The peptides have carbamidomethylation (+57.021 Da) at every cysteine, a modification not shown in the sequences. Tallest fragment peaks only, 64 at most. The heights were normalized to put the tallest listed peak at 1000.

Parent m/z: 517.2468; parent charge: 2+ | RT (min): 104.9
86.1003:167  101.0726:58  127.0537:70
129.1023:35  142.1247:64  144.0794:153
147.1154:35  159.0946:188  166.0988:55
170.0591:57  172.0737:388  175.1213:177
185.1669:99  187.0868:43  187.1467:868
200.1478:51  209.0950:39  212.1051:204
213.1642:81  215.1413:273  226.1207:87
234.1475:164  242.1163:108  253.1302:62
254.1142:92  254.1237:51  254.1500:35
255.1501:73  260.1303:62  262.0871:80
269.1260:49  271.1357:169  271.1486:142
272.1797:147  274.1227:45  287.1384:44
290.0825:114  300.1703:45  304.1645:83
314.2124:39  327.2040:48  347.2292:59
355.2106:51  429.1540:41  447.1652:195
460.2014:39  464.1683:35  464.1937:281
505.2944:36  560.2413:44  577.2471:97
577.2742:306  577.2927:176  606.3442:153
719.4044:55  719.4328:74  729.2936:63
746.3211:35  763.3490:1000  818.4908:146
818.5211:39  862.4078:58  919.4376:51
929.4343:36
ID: NGVWLCER
Match confidence: 99%
Not ruled out: none found
Chemical formula: C44H68N14O13S
Calculated monoisotopic mass: 1032.4811 Da
Precursor error: -2.0 ppm
Bonds covered: 7 of 7
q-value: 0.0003
From protein: 2-dehydro-3-deoxyphosphooctonate aldolase (kdsA, P56060)
Position in protein: 166-173
Precursor neutral mass: 1032.479 Da
Residues whose order the peaks leave open: none
Ions assigned: y1 175.1213, y2 304.1645, y3 464.1937, y4 577.2742, y5 763.3490, y6 862.4078, y7 919.4376, b2 172.0737, b3 271.1357, y2-NH3 287.1384, y3-NH3 447.1652, y4-NH3 560.2413, y5-NH3 746.3211, b3-H2O 253.1302, b3-NH3 254.1142, a2 144.0794, int(LC) 274.1227, int(WL) 300.1703, int(WLC) 460.2014, immonium W 159.0946

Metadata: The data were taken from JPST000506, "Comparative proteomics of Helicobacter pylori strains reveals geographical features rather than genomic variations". Conditions of this sample: organism: Helicobacter pylori. For digestion, trypsin was used.